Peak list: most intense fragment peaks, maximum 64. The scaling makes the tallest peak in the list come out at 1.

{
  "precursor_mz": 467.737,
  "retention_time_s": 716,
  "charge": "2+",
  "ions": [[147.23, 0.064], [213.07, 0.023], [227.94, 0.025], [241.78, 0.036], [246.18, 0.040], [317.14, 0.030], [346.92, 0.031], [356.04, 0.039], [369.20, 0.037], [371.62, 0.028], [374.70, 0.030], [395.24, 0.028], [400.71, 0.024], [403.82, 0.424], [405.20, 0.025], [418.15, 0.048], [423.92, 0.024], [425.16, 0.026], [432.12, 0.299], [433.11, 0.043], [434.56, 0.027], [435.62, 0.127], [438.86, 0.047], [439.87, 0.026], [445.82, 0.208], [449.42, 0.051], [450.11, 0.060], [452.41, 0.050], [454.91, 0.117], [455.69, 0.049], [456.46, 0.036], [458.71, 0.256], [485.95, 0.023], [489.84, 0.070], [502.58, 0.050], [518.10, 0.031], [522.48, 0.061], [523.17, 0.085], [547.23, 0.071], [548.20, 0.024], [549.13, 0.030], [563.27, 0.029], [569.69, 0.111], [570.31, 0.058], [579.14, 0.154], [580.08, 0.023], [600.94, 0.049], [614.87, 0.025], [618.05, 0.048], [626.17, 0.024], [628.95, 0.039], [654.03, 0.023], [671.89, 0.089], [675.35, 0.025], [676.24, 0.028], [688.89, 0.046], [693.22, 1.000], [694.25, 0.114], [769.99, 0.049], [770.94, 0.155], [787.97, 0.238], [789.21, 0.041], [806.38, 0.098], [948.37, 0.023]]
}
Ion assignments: y2 (246.18) | y3 (317.14) | y4 (432.12) | y5 (579.14) | y6 (693.22) | y7 (806.38) | y7++ (403.82) | b4 (356.04) | b6 (618.05) | y6-NH3 (676.24) | precursor-H2O++ (458.71) | y4 isotope (433.11) | y5 isotope (580.08) | y6 isotope (694.25)
Suggested sequence: AGINM(+15.99)DAVK
Chance of being right: 99%
PTMs: oxidation on M5
Chemical formula: C38H67N11O14S
Theoretical neutral mass: 933.4590 Da
Explained intensity: 49%
Bond coverage: 6 of 8
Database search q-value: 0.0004
Organism: Trichococcus patagoniensis

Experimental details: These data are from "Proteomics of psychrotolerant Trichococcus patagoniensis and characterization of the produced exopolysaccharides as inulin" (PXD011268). Source species: Trichococcus patagoniensis. Cleaved with trypsin. For these measurements the instrument was LTQ Orbitrap and fragmentation was done by CID. Fragment m/z values are accurate only to about 0.5.